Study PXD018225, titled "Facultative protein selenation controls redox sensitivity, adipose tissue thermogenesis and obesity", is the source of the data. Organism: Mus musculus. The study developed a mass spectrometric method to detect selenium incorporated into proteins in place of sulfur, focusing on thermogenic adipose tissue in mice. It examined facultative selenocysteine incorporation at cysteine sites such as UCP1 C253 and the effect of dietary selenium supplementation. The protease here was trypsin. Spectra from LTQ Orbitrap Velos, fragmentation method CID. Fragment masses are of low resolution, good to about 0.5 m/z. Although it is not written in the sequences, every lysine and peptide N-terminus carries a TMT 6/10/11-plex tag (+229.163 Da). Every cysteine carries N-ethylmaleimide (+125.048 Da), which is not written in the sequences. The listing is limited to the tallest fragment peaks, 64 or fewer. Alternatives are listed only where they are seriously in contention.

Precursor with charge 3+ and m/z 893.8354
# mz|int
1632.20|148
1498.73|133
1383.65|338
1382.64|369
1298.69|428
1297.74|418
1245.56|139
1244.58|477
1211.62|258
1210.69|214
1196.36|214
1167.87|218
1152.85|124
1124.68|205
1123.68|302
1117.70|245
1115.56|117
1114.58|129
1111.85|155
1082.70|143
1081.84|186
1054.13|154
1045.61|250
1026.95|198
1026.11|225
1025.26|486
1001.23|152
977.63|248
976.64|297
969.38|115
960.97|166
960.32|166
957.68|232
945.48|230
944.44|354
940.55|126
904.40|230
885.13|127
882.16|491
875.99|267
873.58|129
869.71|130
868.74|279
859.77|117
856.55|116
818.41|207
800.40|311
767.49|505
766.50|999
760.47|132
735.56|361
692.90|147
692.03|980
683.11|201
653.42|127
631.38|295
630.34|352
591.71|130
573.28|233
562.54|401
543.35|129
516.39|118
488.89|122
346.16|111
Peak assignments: 346.16: y4, 516.39: y6, 573.28: y7, 630.34: y8, 800.40: y10, 944.44: y12, 1114.58: y14, 1382.64: y18, 692.03: y18++, 735.56: y19++, 957.68: y23++, 653.42: b5, 766.50: b6, 976.64: b8, 1123.68: b9, 562.54: b9++, 1210.69: b10, 1297.74: b11, 868.74: b17++, 940.55: b19++, 1025.26: b21++, 1054.13: b22++, 1167.87: b25++, 1196.36: b26++, 1211.62: y16-NH3, 767.49: b6 isotope, 945.48: y12 isotope, 1124.68: b9 isotope, 1298.69: b11 isotope, 1383.65: y18 isotope
Best hit: PVGGLLPLFSSPGGGGLGSGLGGGLGGGR (0.90)
PTMs: only the fixed ones
Formula: C116[13C]4H196N33[15N]O35
Calculated monoisotopic mass: 2678.4707 Da
Mass error: +5.1 ppm
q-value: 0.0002
Stretches of unproven order: P1-L5, P7-L8, P12-G15, G16-L17, G18-S19, G20-L21, G24-L25, G27-R29